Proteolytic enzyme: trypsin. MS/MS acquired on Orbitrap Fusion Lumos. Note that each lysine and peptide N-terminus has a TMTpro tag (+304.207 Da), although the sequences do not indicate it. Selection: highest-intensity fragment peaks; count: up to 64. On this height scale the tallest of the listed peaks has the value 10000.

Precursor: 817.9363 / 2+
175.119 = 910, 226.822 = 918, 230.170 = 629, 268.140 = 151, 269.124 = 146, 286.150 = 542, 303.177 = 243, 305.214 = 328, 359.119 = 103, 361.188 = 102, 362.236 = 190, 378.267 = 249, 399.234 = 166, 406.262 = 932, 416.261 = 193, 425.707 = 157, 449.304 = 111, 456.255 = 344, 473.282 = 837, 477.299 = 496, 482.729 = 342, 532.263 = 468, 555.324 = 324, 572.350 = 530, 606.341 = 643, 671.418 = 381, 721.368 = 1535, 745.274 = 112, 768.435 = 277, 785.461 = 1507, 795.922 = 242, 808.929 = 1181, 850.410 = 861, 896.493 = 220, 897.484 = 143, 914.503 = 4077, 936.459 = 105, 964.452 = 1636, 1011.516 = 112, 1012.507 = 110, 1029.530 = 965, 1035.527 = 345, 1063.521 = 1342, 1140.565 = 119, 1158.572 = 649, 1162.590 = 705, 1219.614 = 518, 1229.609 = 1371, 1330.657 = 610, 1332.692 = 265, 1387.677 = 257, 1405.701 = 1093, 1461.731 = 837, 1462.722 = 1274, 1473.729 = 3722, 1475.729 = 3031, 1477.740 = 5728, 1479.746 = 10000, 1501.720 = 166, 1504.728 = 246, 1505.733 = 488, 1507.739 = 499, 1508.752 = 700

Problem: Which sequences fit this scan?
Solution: {"TAEDENVVGLQR": "confident"}

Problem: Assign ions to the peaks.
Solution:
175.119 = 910 [y1], 226.822 = 918 [?], 230.170 = 629 [?], 268.140 = 151 [?], 269.124 = 146 [?], 286.150 = 542 [y2-NH3], 303.177 = 243 [y2], 305.214 = 328 [cleaved tag], 359.119 = 103 [internal-DEN], 361.188 = 102 [?], 362.236 = 190 [?], 378.267 = 249 [a1], 399.234 = 166 [y3-NH3], 406.262 = 932 [b1], 416.261 = 193 [y3], 425.707 = 157 [?], 449.304 = 111 [a2], 456.255 = 344 [y4-NH3], 473.282 = 837 [y4], 477.299 = 496 [b2], 482.729 = 342 [?], 532.263 = 468 [?], 555.324 = 324 [y5-NH3], 572.350 = 530 [y5], 606.341 = 643 [b3], 671.418 = 381 [y6], 721.368 = 1535 [b4], 745.274 = 112 [?], 768.435 = 277 [y7-NH3], 785.461 = 1507 [y7], 795.922 = 242 [?], 808.929 = 1181 [parent-H2O++], 850.410 = 861 [b5], 896.493 = 220 [y8-H2O], 897.484 = 143 [y8-NH3], 914.503 = 4077 [y8], 936.459 = 105 [a6], 964.452 = 1636 [b6], 1011.516 = 112 [y9-H2O], 1012.507 = 110 [y9-NH3], 1029.530 = 965 [y9], 1035.527 = 345 [a7], 1063.521 = 1342 [b7], 1140.565 = 119 [y10-H2O], 1158.572 = 649 [y10], 1162.590 = 705 [b8], 1219.614 = 518 [b9], 1229.609 = 1371 [y11], 1330.657 = 610 [?], 1332.692 = 265 [b10], 1387.677 = 257 [?], 1405.701 = 1093 [?], 1461.731 = 837 [?], 1462.722 = 1274 [?], 1473.729 = 3722 [?], 1475.729 = 3031 [?], 1477.740 = 5728 [?], 1479.746 = 10000 [?], 1501.720 = 166 [?], 1504.728 = 246 [?], 1505.733 = 488 [?], 1507.739 = 499 [?], 1508.752 = 700 [?]

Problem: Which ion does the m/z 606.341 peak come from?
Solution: The m/z 606.341 peak is b3, meaning the first 3 residues (TAE), charge 1+.

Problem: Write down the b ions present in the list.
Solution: b1, b2, b3, b4, b5, b6, b7, b8, b9 and b10.

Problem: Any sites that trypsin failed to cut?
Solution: Missed sites: 0.